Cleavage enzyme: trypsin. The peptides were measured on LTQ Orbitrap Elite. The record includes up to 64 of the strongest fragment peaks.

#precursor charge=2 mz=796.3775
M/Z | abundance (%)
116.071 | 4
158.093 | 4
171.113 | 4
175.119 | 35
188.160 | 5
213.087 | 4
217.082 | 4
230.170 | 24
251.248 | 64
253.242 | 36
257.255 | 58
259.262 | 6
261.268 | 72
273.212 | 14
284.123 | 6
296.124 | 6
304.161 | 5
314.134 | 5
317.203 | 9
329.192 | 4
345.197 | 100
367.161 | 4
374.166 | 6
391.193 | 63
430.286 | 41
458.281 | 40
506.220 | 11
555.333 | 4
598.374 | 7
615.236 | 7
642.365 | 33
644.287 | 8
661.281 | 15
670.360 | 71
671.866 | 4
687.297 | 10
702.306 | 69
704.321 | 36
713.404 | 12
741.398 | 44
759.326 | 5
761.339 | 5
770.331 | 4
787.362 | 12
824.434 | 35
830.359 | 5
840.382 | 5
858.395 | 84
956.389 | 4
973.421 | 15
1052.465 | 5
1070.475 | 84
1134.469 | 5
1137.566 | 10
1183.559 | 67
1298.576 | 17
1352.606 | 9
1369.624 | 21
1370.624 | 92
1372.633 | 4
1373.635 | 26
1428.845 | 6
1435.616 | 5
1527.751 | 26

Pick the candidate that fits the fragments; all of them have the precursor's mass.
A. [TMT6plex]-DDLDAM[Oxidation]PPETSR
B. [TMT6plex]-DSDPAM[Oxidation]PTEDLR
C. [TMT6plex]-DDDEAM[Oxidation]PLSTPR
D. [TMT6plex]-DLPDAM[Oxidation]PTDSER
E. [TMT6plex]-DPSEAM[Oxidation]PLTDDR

It is D, [TMT6plex]-DLPDAM[Oxidation]PTDSER. In terms of matched b and y ions, the counts are 2 for A, 2 for B, 2 for C, 11 for D and 3 for E.

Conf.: secure
Fragment ions:
158.093 → y1-NH3+
175.119 → y1+
230.170 → whole tag
284.123 → internal PDA
296.124 → internal PTD-H2O
304.161 → y2+
314.134 → internal PTD
317.203 → a1+
345.197 → b1+
374.166 → y3-NH3+
391.193 → y3+
430.286 → a2+
458.281 → b2+
506.220 → y4+
555.333 → b3+
642.365 → a4+
670.360 → b4+
687.297 → y6-NH3+
704.321 → y6+
713.404 → a5+
741.398 → b5+
787.362 → y7-CH4SO+
824.434 → b6-CH4SO+
858.395 → y8-CH4SO+
973.421 → y9-CH4SO+
1070.475 → y10-CH4SO+
1134.469 → y10+
1137.566 → b9-CH4SO+
1183.559 → b9-H2O+